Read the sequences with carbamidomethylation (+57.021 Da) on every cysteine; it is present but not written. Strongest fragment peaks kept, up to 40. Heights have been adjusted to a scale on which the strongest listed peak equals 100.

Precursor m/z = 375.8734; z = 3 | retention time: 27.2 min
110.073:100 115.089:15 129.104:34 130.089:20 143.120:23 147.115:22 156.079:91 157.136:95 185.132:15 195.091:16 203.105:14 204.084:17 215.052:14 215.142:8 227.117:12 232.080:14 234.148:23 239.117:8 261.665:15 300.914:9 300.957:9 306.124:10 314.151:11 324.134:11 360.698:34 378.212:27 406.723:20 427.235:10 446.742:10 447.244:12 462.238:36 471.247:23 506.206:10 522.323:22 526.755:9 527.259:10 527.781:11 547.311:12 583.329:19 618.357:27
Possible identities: no reliable match
Measured neutral mass: 1124.598 Da

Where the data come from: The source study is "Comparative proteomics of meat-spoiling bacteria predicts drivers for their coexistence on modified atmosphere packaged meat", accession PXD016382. Experimental condition: material: bacterial cells; medium: meat simulation medium; time: exponential growth phase. Proteins were digested with trypsin. Instrument: Q Exactive HF-X; fragmentation: HCD.